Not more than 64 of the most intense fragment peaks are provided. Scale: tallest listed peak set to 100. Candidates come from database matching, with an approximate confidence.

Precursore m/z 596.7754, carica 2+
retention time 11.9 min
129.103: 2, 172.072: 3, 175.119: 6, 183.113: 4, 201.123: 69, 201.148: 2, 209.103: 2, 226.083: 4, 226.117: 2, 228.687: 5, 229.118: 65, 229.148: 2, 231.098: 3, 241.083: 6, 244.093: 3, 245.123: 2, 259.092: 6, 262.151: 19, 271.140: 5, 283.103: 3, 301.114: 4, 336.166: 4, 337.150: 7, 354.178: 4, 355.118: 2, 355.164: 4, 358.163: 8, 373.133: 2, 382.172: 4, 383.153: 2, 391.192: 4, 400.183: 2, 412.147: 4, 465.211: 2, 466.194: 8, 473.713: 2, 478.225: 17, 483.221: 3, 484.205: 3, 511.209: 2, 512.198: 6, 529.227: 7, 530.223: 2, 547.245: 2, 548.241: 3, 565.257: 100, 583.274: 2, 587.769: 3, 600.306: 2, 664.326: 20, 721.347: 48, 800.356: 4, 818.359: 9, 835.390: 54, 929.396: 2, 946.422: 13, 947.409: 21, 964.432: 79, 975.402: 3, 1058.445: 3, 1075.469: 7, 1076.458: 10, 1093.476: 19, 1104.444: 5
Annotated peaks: 175.119 (y1 +R), 262.151 (y2 +S), 391.192 (y3 +E), 478.225 (y4 +S), 565.257 (y5 +S), 664.326 (y6 +V), 721.347 (y7 +G), 835.390 (y8 +N), 964.432 (y9 +E), 1093.476 (y10 +E), 547.245 (y10^2+), 229.118 (b2 +VE), 358.163 (b3 +E), 529.227 (b5 +NG), 245.123 (y2-NH3), 818.359 (y8-NH3), 946.422 (y9-H2O), 947.409 (y9-NH3), 473.713 (y9-H2O^2+), 1075.469 (y10-H2O), 1076.458 (y10-NH3), 512.198 (b5-NH3), 201.123 (a2), 587.769 (parent-H2O^2+), 172.072 (internal NG), 226.083 (internal EN-H2O), 231.098 (internal EE-CO), 241.083 (internal EE-H2O), 244.093 (internal EN), 259.092 (internal EE), 271.140 (internal NGV), 283.103 (internal ENG-H2O), 301.114 (internal ENG), 373.133 (internal EEN), 400.183 (internal ENGV)
Candidate sequences:
1. VEENGVSSESR - 99%
Elemental formula: C46H77N15O22
Calculated monoisotopic mass: 1191.5368 Da
Intensity explained: 87%
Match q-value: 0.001
Observed mass: 1191.536 Da
Order taken from the database: none

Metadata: Proteins were digested with trypsin. Fragmentation: HCD; instrument: Q Exactive HF.